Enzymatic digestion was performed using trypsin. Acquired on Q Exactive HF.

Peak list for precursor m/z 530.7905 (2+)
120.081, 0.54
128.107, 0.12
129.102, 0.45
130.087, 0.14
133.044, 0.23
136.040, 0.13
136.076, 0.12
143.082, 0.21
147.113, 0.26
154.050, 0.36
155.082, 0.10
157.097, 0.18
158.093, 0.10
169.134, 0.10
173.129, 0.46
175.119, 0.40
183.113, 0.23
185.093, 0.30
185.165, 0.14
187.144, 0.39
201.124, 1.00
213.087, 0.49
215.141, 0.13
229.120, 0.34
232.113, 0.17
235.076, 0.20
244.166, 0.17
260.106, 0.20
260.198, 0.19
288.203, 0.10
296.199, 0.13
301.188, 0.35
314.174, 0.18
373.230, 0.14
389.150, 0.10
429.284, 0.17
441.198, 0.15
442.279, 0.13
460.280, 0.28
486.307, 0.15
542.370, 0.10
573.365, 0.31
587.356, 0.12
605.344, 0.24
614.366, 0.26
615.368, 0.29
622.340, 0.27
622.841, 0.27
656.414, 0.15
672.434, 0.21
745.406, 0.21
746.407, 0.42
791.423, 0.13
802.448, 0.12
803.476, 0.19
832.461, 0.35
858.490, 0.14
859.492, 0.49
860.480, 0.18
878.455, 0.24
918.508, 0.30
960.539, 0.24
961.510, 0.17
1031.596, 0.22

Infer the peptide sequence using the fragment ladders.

A neutral mass of 1059.566 Da follows from the precursor at m/z 530.7905 with charge 2+.

y series | from C-terminus | start H2O + H+ (19.018):
y1 147.113: +128.095 = K
y2 260.198: +113.085 = L/I
y4 460.280: +200.082 = possibly A + E (order not shown)
y5 573.365: +113.085 = L/I
y6 672.434: +99.069 = V
y7 832.461: +160.027 = C(+57.02)
y8 961.510: +129.049 = E
From the last y ion to the intact peptide (MH+): 99.06 = V

Reading from the N-terminal end, the b series starts at a proton (1.007):
b2 229.120: +228.113 = possibly D + L/I, or E + V, or M + P (order not shown)
b3 389.150: +160.030 = C(+57.02)

These steps get as far as VEC[Carbamidomethyl]VL[200.082 Da]LK, leaving the gaps open. Mass does not tell L from I, so L stands for either.

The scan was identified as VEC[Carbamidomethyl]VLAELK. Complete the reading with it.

200.082 = AE (calculated 200.080)
Peptide mass: 1059.563 Da (calculated).

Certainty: 0.99
Interpreted peaks: 129.102 -> y1-H2O, 130.087 -> y1-NH3, 133.044 -> imm(C(cam)), 147.113 -> y1, 201.124 -> a2, 229.120 -> b2, 260.198 -> y2, 314.174 -> LAE internal, 389.150 -> b3, 460.280 -> y4, 573.365 -> y5, 672.434 -> y6, 832.461 -> y7, 961.510 -> y8